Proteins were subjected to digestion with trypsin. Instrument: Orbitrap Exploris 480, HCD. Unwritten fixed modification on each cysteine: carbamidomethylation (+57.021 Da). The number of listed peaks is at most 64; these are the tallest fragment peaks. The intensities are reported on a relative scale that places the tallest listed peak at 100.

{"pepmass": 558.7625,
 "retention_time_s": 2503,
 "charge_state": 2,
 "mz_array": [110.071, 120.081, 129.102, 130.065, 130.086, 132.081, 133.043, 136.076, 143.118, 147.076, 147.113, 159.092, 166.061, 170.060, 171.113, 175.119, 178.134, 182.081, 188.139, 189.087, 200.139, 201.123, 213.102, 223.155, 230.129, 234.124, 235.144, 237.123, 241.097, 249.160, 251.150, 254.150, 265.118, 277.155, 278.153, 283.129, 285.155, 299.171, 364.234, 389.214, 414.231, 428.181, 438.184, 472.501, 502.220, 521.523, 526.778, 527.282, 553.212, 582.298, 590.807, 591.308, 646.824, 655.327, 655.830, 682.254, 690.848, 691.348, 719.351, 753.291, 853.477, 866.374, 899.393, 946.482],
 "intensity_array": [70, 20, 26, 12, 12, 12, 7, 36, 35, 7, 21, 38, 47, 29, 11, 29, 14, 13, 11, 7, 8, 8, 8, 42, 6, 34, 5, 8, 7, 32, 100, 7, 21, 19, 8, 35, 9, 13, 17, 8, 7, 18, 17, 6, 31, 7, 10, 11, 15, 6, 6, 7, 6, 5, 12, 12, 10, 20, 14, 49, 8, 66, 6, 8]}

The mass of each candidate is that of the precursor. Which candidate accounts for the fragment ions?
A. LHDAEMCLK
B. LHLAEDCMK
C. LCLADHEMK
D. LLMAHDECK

The peptide is LHLAEDCMK (B). b and y ions with a match: 4 for A, 10 for B, 3 for C and 2 for D.

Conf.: 99%
Matched peaks: 147.113 (y_1); 278.153 (y_2); 438.184 (y_3); 553.212 (y_4); 682.254 (y_5); 753.291 (y_6); 866.374 (y_7); 502.220 (y_8^2); 251.150 (b_2); 364.234 (b_3); 129.102 (y_1-H2O); 130.086 (y_1-NH3); 223.155 (a_2); 110.071 (immonium H); 133.043 (immonium C(cam))